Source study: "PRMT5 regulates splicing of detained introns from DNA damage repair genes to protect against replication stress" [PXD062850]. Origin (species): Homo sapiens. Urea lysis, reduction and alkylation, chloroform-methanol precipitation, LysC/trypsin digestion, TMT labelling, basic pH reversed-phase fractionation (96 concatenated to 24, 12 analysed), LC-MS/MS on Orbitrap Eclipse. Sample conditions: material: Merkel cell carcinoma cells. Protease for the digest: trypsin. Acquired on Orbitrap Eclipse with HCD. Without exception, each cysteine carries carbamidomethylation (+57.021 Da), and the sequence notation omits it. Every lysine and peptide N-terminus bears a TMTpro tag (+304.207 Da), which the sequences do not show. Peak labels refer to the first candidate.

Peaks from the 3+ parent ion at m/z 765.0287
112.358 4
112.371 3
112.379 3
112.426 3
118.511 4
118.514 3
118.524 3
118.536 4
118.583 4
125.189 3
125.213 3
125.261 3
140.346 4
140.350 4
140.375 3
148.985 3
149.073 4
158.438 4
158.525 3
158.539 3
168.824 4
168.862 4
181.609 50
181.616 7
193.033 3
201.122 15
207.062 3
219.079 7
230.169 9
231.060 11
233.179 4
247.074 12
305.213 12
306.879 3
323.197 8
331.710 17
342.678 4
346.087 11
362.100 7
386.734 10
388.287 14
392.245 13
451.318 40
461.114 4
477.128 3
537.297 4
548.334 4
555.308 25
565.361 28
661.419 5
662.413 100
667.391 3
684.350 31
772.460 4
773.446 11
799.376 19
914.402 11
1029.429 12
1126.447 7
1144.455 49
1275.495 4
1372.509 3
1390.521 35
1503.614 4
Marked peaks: 219.079 (int. DM-CO), 231.060 (int. DD), 247.074 (int. DM), 305.213 (intact tag), 323.197 (y3-NH3++), 331.710 (y3++), 346.087 (int. DDD), 362.100 (int. DDM), 392.245 (b1), 451.318 (y1), 461.114 (int. DDDD), 477.128 (int. DDDM), 537.297 (b2-H2O), 548.334 (y2-NH3), 555.308 (b2), 565.361 (y2), 662.413 (y3), 684.350 (b3), 772.460 (y4-H2O), 773.446 (y4-NH3), 799.376 (b4), 914.402 (b5), 1029.429 (b6), 1126.447 (b7-H2O), 1144.455 (b7), 1275.495 (b8), 1372.509 (b9-H2O), 1390.521 (b9), 1503.614 (b10)
Proposed peptides:
1. SYEDDDDMDLQPNK, probability 99%
Modified residues: only the fixed ones
Molecular formula: C84[13C]14H151N19[15N]4O37S
Monoisotopic mass: 2292.0713 Da
Matched intensity: 71%
Backbone bonds with an ion: 13 of 13
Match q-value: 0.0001
Source protein: Mini-chromosome maintenance complex-binding protein (MCMBP, Q9BTE3)
Protein positions: 167-180
Measured neutral mass: 2292.064 Da
Order not shown by the fragments: none